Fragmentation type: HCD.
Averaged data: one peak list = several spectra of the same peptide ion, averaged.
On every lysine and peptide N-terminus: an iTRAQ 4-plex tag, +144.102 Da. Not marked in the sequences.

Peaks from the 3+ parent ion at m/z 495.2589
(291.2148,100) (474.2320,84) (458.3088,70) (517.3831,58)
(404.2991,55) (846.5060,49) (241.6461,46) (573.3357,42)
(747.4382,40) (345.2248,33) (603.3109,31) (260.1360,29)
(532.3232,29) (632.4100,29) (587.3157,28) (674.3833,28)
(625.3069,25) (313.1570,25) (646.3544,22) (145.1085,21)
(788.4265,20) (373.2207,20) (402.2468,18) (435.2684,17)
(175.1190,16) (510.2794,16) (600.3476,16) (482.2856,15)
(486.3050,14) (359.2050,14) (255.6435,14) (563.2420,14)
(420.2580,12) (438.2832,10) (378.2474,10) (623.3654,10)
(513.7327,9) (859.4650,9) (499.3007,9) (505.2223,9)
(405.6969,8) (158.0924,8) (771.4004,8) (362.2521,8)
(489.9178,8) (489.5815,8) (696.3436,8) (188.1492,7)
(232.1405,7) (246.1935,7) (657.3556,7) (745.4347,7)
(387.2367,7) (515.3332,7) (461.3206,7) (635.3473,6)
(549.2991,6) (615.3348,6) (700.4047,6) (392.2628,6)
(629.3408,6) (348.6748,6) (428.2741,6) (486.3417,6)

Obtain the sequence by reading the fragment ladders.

The neutral mass calculated from the precursor m/z 495.2589 and charge 3+ is 1482.755 Da.

Reading from the C-terminal end, the y series starts at water plus a proton (19.018):
y1 175.1190: +156.1012 = R
y2 232.1405: +57.0215 = G
y3 345.2248: +113.0843 = L/I
y4 458.3088: +113.0840 = L/I
y5 573.3357: +115.0269 = D
y6 674.3833: +101.0476 = T
y7 788.4265: +114.0432 = N
y8 859.4650: +71.0385 = A
Interval from the last y ion to the full peptide (MH+): 624.30 = unidentified residues

Reading the b ions from the N-terminus, with a proton (1.007) as the start:
b1 260.1360: +259.1287 = D with the terminal +144.10
b2 373.2207: +113.0847 = L/I
b3 510.2794: +137.0587 = H
b4 625.3069: +115.0275 = D
b5 696.3436: +71.0367 = A

The peptide matched here is DLHDANTDLIGR; its mass is calculated as 1482.755 Da. These steps cannot tell L from I.

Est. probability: 0.99
Interpreted peaks: intact tag 145.11, y1-NH3 158.09, y1 175.12, y2 232.14, b3²⁺ 255.64, b1 260.14, b4²⁺ 313.16, y3 345.22, b5²⁺ 348.67, b2 373.22, b6²⁺ 405.70, y4 458.31, a3 482.29, precursor-NH3³⁺ 489.58, precursor-NH3³⁺ isotope 489.92, b8-NH3²⁺ 505.22, b3 510.28, b8²⁺ 513.73, y5 573.34, b4 625.31, y6-NH3 657.36, y6 674.38, b5 696.34, y7-NH3 771.40, y7 788.43, y8 859.47